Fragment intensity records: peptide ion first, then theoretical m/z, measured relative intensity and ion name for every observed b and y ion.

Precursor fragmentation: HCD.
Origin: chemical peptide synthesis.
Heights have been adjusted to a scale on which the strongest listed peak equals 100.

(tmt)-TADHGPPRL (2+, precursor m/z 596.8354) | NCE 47
1. 517.282; 100 = b3
2. 676.389; 63 = y6
3. 356.185; 27 = b5++
4. 327.674; 23 = b4++
5. 331.218; 17 = b1
6. 711.362; 16 = b5
7. 402.255; 14 = b2
8. 482.309; 12 = y4
9. 539.330; 12 = y5
10. 654.341; 12 = b4
11. 404.711; 6 = b6++
12. 385.256; 5 = y3

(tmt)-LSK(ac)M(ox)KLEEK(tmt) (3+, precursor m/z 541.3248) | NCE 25
1. 505.318; 100 = y2
2. 634.361; 80 = y3
3. 438.265; 79 = b5++
4. 494.807; 60 = b6++
5. 559.328; 55 = b7++
6. 376.276; 42 = y1
7. 747.445; 34 = y4
8. 623.849; 16 = b8++
9. 600.392; 2 = b3
10. 875.522; 2 = b5

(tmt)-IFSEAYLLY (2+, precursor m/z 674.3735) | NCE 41
1. 777.434; 100 = b5
2. 706.397; 66 = b4
3. 940.498; 41 = b6
4. 343.254; 15 = b1
5. 490.323; 10 = b2
6. 577.355; 9 = b3
7. 182.081; 7 = y1
8. 295.165; 5 = y2
9. 1053.582; 3 = b7

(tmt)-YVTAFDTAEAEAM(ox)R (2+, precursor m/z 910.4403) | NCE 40
1. 393.234; 100 = b1
2. 492.302; 50 = b2
3. 175.119; 46 = y1
4. 664.387; 39 = b4
5. 593.350; 34 = b3
6. 926.482; 25 = b6
7. 811.455; 12 = b5
8. 1027.530; 7 = b7
9. 1227.609; 5 = b9
10. 1098.567; 4 = b8
11. 1298.647; 3 = b10
12. 894.399; 2 = y8
13. 1427.689; 2 = b11